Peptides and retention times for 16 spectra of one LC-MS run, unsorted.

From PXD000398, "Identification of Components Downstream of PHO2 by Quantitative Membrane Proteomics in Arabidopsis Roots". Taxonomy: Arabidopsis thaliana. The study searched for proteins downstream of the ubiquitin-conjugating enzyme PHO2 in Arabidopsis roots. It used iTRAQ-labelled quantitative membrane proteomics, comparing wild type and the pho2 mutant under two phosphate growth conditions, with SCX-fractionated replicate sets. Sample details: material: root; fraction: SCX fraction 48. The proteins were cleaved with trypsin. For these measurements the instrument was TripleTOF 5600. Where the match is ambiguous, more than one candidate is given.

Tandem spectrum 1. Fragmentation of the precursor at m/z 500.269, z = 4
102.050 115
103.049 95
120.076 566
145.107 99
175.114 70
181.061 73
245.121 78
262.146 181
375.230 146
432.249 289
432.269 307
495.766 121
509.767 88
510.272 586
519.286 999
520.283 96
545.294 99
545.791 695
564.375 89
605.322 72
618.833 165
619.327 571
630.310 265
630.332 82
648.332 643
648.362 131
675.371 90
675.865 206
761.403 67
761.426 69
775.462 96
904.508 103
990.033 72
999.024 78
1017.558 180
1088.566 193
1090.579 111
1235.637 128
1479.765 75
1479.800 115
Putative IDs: {"[+144.1021]-K[+144.1021]FPNEDAFLESGLSR": "secure"}
Marked peaks: 262.146 -> y2 | 375.230 -> y3 | 432.249 -> y4 | 519.286 -> y5 | 648.332 -> y6 | 761.426 -> y7 | 564.375 -> b2 | 775.462 -> b4 | 904.508 -> b5 | 510.272 -> b6^2+ | 1090.579 -> b7 | 545.791 -> b7^2+ | 619.327 -> b8^2+ | 675.865 -> b9^2+ | 1479.765 -> b10 | 245.121 -> y2-17 | 630.310 -> y6-18 | 495.766 -> prec-18^4+ | 145.107 -> intact tag
tR = 51.8 min

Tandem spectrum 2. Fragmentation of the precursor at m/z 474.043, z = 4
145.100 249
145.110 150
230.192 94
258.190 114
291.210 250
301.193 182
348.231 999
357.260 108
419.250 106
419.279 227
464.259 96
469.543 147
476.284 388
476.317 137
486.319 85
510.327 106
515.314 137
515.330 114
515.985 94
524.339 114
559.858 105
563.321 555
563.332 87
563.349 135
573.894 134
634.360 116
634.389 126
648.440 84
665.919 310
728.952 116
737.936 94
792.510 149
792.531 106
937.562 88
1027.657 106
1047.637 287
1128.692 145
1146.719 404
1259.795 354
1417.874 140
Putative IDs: {"[+144.1021]-LVYK[+144.1021]PASVIASGAGK[+144.1021]": "secure"}
Marked peaks: 291.210 -> y1 | 348.231 -> y2 | 419.279 -> y3 | 563.332 -> y5 | 634.360 -> y6 | 258.190 -> b1 | 357.260 -> b2 | 792.531 -> b4 | 1047.637 -> b7 | 1146.719 -> b8 | 1259.795 -> b9 | 665.919 -> b10^2+ | 1417.874 -> b11 | 737.936 -> b12^2+ | 515.314 -> b7-18^2+ | 1128.692 -> b8-18 | 728.952 -> b12-18^2+ | 469.543 -> prec-18^4+ | 145.110 -> intact tag
tR = 39.9 min

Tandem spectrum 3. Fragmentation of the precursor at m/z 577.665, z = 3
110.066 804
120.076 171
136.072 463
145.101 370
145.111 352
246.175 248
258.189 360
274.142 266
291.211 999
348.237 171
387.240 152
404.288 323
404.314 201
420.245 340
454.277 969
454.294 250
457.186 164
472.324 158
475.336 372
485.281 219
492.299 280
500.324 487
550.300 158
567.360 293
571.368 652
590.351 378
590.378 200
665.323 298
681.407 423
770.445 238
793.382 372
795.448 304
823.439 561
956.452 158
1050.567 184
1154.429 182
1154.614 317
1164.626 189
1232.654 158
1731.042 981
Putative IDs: {"[+144.1021]-LLEAHDINNIYK[+144.1021]": "secure"}
Marked peaks: 291.211 -> y1 | 454.277 -> y2 | 567.360 -> y3 | 681.407 -> y4 | 795.448 -> y5 | 258.189 -> b1 | 500.324 -> b3 | 571.368 -> b4 | 823.439 -> b6 | 1050.567 -> b8 | 1164.626 -> b9 | 472.324 -> a3
tR = 42.1 min

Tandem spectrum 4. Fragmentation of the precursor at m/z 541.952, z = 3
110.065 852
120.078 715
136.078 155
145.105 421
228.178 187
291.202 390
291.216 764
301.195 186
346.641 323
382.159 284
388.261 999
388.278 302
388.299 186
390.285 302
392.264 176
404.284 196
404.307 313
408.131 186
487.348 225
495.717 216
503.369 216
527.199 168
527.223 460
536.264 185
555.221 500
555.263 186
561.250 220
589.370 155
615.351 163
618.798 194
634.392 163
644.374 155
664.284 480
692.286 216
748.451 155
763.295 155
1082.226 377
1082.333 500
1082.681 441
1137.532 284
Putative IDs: {"[+144.1021]-C[+45.9877]NFHALNFVPK[+144.1021]": "secure"}
Marked peaks: 291.216 -> y1 | 388.261 -> y2 | 634.392 -> y4 | 748.451 -> y5 | 555.221 -> b3 | 692.286 -> b4 | 346.641 -> b4^2+ | 382.159 -> b5^2+ | 495.717 -> b7^2+ | 1137.532 -> b8 | 618.798 -> b9^2+ | 527.223 -> a3 | 664.284 -> a4
tR = 57.8 min

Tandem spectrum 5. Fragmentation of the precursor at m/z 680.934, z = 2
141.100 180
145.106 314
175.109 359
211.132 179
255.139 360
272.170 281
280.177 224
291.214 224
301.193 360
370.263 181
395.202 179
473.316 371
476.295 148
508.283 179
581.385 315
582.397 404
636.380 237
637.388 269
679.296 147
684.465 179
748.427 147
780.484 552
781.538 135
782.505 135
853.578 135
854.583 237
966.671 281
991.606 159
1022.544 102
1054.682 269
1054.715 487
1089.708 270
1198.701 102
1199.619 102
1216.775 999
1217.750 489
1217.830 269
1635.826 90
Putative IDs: {"[+144.1021]-YSLK[+144.1021]PLVPR": "secure"}
Marked peaks: 272.170 -> y2 | 581.385 -> y5 | 853.578 -> y6 | 966.671 -> y7 | 395.202 -> b2 | 508.283 -> b3 | 780.484 -> b4 | 1089.708 -> b7 | 280.177 -> a1
tR = 36.8 min

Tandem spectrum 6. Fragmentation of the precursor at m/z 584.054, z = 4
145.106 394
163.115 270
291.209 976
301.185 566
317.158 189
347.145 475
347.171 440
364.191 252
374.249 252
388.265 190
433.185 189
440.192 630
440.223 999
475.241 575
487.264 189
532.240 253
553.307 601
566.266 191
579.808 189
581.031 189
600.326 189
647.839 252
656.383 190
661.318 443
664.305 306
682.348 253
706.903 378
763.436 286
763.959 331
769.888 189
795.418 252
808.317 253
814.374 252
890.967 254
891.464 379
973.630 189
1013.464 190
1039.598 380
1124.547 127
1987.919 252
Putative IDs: {"[+144.1021]-SDQGEM[+15.9949]LTK[+144.1021]PFLELC[+45.9877]K[+144.1021]": "secure"}
Marked peaks: 440.223 -> y2 | 553.307 -> y3 | 682.348 -> y4 | 795.418 -> y5 | 656.383 -> y8^2+ | 706.903 -> y9^2+ | 763.436 -> y10^2+ | 347.171 -> b2 | 532.240 -> b4 | 808.317 -> b6 | 647.839 -> b9^2+ | 769.888 -> b11^2+ | 890.967 -> b13^2+ | 1013.464 -> b15-17^2+ | 579.808 -> prec-17^4+ | 891.464 -> b13^2+ M+1
tR = 71.5 min

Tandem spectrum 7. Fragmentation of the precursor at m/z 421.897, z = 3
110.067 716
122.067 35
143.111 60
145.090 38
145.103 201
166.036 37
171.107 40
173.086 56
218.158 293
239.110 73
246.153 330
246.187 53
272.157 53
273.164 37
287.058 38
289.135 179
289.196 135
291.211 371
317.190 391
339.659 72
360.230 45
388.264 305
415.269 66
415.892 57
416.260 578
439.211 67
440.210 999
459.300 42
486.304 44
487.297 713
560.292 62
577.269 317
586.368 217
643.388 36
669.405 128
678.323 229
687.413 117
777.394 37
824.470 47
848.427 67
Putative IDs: {"[+144.1021]-TAVAVTHC[+45.9877]K[+144.1021]": "secure"}
Marked peaks: 291.211 -> y1 | 440.210 -> y2 | 577.269 -> y3 | 289.135 -> y3^2+ | 678.323 -> y4 | 339.659 -> y4^2+ | 777.394 -> y5 | 848.427 -> y6 | 246.153 -> b1 | 317.190 -> b2 | 416.260 -> b3 | 487.297 -> b4 | 586.368 -> b5 | 687.413 -> b6 | 824.470 -> b7 | 669.405 -> b6-18 | 289.196 -> a2 | 388.264 -> a3 | 459.300 -> a4 | 415.892 -> prec-18^3+ | 272.157 -> int AVT
tR = 23.4 min

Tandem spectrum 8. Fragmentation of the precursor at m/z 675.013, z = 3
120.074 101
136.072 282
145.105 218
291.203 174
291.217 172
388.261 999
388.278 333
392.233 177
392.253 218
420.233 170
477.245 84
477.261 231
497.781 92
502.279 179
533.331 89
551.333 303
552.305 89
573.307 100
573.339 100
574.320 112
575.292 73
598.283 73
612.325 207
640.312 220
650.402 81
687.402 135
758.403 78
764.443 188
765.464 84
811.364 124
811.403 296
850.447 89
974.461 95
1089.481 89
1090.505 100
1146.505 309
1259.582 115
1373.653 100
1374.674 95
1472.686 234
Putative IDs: {"[+144.1021]-AGFGYGNYDGLNVYPK[+144.1021]": "secure"}
Marked peaks: 291.217 -> y1 | 388.261 -> y2 | 551.333 -> y3 | 650.402 -> y4 | 764.443 -> y5 | 420.233 -> b3 | 477.261 -> b4 | 640.312 -> b5 | 974.461 -> b8 | 1089.481 -> b9 | 1146.505 -> b10 | 1259.582 -> b11 | 1472.686 -> b13 | 612.325 -> a5
tR = 55.6 min

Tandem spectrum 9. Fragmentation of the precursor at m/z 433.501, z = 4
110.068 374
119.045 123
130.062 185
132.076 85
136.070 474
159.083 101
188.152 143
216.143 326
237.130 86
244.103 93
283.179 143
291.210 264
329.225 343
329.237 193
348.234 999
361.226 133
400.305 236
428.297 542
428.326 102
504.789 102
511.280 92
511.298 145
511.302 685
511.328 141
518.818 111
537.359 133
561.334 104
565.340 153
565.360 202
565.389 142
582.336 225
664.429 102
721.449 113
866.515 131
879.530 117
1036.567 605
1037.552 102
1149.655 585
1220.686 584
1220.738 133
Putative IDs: {"[+144.1021]-ALVHVGWELAYGK[+144.1021]": "secure"}
Marked peaks: 291.210 -> y1 | 348.234 -> y2 | 511.298 -> y3 | 582.336 -> y4 | 216.143 -> b1 | 329.225 -> b2 | 428.297 -> b3 | 565.360 -> b4 | 283.179 -> b4^2+ | 664.429 -> b5 | 721.449 -> b6 | 361.226 -> b6^2+ | 1036.567 -> b8 | 1149.655 -> b9 | 1220.686 -> b10 | 188.152 -> a1 | 400.305 -> a3 | 537.359 -> a4
tR = 56.6 min

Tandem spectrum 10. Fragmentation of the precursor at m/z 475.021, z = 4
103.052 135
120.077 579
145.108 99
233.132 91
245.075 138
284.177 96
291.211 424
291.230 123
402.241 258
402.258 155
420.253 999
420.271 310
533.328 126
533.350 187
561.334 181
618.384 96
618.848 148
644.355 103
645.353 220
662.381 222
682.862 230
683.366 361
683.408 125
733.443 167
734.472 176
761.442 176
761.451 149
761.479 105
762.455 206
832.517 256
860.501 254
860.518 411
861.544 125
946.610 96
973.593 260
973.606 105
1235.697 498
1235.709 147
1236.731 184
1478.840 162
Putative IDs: {"[+144.1021]-RPYTVVLFDEIEK[+144.1021]": "secure"}
Marked peaks: 291.211 -> y1 | 420.253 -> y2 | 533.350 -> y3 | 561.334 -> b3 | 662.381 -> b4 | 761.442 -> b5 | 860.518 -> b6 | 973.593 -> b7 | 1235.697 -> b9 | 682.862 -> b10^2+ | 402.241 -> y2-18 | 644.355 -> b4-18 | 645.353 -> b4-17 | 533.328 -> a3 | 832.517 -> a6 | 245.075 -> int DE | 145.108 -> intact tag | 683.366 -> b10^2+ M+1
tR = 61.9 min

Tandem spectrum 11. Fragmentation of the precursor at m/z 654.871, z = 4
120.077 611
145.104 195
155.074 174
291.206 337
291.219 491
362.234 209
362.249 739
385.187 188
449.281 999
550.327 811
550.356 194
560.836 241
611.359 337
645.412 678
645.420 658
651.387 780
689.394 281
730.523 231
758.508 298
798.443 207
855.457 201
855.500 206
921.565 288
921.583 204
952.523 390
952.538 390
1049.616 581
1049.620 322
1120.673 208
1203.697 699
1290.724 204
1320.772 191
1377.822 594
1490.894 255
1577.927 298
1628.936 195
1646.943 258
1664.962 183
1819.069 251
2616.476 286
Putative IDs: {"[+144.1021]-LK[+144.1021]DIYQATVGISSPGFTTSAK[+144.1021]": "secure"}
Marked peaks: 291.219 -> y1 | 362.249 -> y2 | 449.281 -> y3 | 550.327 -> y4 | 651.387 -> y5 | 798.443 -> y6 | 855.457 -> y7 | 952.523 -> y8 | 645.420 -> b3 | 758.508 -> b4 | 921.565 -> b5 | 1049.620 -> b6 | 1120.673 -> b7 | 560.836 -> b7^2+ | 611.359 -> b8^2+ | 1320.772 -> b9 | 1377.822 -> b10 | 689.394 -> b10^2+ | 1490.894 -> b11 | 1577.927 -> b12 | 1664.962 -> b13 | 1203.697 -> b8-18 | 1646.943 -> b13-18 | 2616.476 -> prec
tR = 60.1 min

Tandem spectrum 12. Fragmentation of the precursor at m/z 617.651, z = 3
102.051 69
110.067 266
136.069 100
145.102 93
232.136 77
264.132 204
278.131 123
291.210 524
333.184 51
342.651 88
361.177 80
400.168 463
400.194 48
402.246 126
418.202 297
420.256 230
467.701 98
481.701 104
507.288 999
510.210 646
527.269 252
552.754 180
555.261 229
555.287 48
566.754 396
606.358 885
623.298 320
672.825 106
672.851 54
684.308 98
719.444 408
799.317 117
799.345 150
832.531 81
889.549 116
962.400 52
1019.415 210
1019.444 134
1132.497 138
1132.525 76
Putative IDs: {"[+144.1021]-SEGHEDYGLLVSEK[+144.1021]": "secure"}
Marked peaks: 291.210 -> y1 | 420.256 -> y2 | 507.288 -> y3 | 606.358 -> y4 | 719.444 -> y5 | 832.531 -> y6 | 889.549 -> y7 | 361.177 -> b2 | 418.202 -> b3 | 555.261 -> b4 | 278.131 -> b4^2+ | 684.308 -> b5 | 342.651 -> b5^2+ | 799.345 -> b6 | 400.168 -> b6^2+ | 962.400 -> b7 | 481.701 -> b7^2+ | 1019.415 -> b8 | 510.210 -> b8^2+ | 1132.497 -> b9 | 566.754 -> b9^2+ | 623.298 -> b10^2+ | 672.825 -> b11^2+ | 402.246 -> y2-18 | 400.194 -> b3-18 | 333.184 -> a2 | 527.269 -> a4
tR = 33.5 min

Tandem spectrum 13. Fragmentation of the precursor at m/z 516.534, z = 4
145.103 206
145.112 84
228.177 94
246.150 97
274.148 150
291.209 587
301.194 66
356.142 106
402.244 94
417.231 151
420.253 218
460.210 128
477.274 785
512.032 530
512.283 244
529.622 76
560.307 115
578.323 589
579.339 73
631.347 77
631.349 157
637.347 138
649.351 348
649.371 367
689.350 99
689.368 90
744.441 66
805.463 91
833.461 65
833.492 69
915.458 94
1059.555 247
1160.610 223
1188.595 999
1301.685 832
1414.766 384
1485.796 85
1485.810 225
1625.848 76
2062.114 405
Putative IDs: {"[+144.1021]-EGETK[+144.1021]PEEIIATGEK[+144.1021]": "secure"}
Marked peaks: 420.253 -> y2 | 477.274 -> y3 | 578.323 -> y4 | 649.371 -> y5 | 274.148 -> b1 | 460.210 -> b3 | 833.461 -> b5 | 417.231 -> b5^2+ | 1059.555 -> b7 | 1188.595 -> b8 | 1301.685 -> b9 | 1414.766 -> b10 | 1485.810 -> b11 | 402.244 -> y2-18 | 560.307 -> y4-18 | 631.349 -> y5-18 | 744.441 -> y6-18 | 1625.848 -> b13-18 | 805.463 -> a5 | 512.032 -> prec-18^4+ | 512.283 -> prec-17^4+ | 356.142 -> int PEE
tR = 31.1 min

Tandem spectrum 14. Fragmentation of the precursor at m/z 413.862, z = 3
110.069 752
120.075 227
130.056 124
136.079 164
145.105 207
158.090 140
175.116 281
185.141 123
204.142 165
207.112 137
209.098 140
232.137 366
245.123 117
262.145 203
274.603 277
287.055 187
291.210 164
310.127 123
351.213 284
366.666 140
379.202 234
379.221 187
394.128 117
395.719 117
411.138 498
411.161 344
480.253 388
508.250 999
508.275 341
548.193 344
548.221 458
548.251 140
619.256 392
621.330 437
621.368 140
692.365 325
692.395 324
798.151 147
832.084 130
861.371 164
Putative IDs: {"[+144.1021]-SFELAHC[+45.9877]SR": "secure"}
Marked peaks: 175.116 -> y1 | 262.145 -> y2 | 411.138 -> y3 | 548.193 -> y4 | 274.603 -> y4^2+ | 619.256 -> y5 | 310.127 -> y5^2+ | 366.666 -> y6^2+ | 861.371 -> y7 | 232.137 -> b1 | 379.202 -> b2 | 508.250 -> b3 | 621.330 -> b4 | 692.365 -> b5 | 158.090 -> y1-17 | 245.123 -> y2-17 | 394.128 -> y3-17 | 204.142 -> a1 | 351.213 -> a2 | 480.253 -> a3 | 110.069 -> immonium H
tR = 31.5 min

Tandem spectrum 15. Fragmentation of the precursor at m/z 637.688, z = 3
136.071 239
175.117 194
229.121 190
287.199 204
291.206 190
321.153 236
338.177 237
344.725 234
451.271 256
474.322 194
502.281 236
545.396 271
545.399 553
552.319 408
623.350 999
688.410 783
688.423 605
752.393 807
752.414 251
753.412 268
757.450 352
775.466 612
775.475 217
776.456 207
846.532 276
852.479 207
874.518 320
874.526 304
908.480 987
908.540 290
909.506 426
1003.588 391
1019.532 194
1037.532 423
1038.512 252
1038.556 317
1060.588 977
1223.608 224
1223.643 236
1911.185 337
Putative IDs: {"[+144.1021]-K[+144.1021]GVDSVEGVEATLYR": "secure"}
Marked peaks: 175.117 -> y1 | 338.177 -> y2 | 451.271 -> y3 | 552.319 -> y4 | 623.350 -> y5 | 752.393 -> y6 | 908.480 -> y8 | 1037.532 -> y9 | 1223.643 -> y11 | 474.322 -> b2 | 287.199 -> b3^2+ | 688.423 -> b4 | 775.466 -> b5 | 874.526 -> b6 | 502.281 -> b7^2+ | 1060.588 -> b8 | 321.153 -> y2-17 | 1019.532 -> y9-18 | 757.450 -> b5-18 | 545.399 -> a3 | 846.532 -> a6
tR = 44.6 min

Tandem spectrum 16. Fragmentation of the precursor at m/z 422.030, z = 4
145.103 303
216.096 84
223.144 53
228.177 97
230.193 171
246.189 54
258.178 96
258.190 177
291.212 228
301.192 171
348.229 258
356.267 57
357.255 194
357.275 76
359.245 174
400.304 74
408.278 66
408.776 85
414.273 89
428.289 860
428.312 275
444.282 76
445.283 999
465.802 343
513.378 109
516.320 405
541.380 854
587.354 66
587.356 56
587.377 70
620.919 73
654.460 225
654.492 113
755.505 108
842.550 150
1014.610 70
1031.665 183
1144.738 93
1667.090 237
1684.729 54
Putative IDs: {"[+144.1021]-LVALITNVK[+144.1021]PGK[+144.1021]": "secure"}
Marked peaks: 291.212 -> y1 | 348.229 -> y2 | 445.283 -> y3 | 223.144 -> y3^2+ | 359.245 -> y4^2+ | 408.776 -> y5^2+ | 465.802 -> y6^2+ | 516.320 -> y7^2+ | 1144.738 -> y8 | 258.190 -> b1 | 357.255 -> b2 | 428.289 -> b3 | 541.380 -> b4 | 654.460 -> b5 | 755.505 -> b6 | 620.919 -> b9^2+ | 1014.610 -> y7-17 | 230.193 -> a1 | 400.304 -> a3 | 513.378 -> a4 | 216.096 -> int TN | 587.356 -> int TNVK[+144.1021]
tR = 50.3 min